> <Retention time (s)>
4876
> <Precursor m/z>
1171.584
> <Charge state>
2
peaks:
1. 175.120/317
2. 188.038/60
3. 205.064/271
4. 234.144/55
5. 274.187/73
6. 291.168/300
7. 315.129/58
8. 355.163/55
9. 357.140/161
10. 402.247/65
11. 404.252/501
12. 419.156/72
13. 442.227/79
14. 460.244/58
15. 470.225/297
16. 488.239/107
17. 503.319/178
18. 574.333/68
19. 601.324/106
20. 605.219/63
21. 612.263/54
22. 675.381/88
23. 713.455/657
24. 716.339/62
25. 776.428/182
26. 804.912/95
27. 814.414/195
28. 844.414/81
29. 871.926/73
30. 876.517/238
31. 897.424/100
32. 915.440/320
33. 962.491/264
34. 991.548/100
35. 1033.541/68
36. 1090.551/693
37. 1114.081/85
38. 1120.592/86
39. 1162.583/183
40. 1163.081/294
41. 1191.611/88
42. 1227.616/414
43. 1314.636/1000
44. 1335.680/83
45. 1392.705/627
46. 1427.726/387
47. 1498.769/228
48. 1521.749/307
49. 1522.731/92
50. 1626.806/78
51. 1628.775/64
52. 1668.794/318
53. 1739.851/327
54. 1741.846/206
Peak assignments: y1 +R = 175.120, y2 +V = 274.187, y3 +Q = 402.247, y5 +AT = 574.333, y6 +T = 675.381, y7 +T = 776.428, y9 +GE = 962.491, y10 +A = 1033.541, y11 +G = 1090.551, y12 +H = 1227.616, y13 +S = 1314.636, y14 +I = 1427.726, y15 +A = 1498.769, y16 +Q = 1626.806, y17 +D = 1741.846, y22++ = 1114.081, b5 = 488.239, b6 +L = 601.324, b7 +D = 716.339, b8 +Q = 844.414, b9 +A = 915.440, y16-H2O++ = 804.912, b4-H2O = 357.140, b5-H2O = 470.225, b9-H2O = 897.424, a5 = 460.244, parent-H2O++ = 1162.583, parent-NH3++ = 1163.081, DQA internal = 315.129
Assignment: DATSLLDQAISHGAGETTATQVR
Certainty: high
Modifications: none; Molecular formula: C96H160N30O38; Calculated mass: 2341.1510 Da; Order not fixed by the main ion series: A2-L5, G15-E16, A19-T20

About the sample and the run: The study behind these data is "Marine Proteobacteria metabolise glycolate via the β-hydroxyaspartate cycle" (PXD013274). Organism of origin: Paracoccus denitrificans PD1222. Recorded for this sample: strain: PD1222; material: cells; time: mid-exponential phase; extract: SDS lysate, tryptic peptides (SP3). Proteins were digested with trypsin. These spectra were measured on Q Exactive.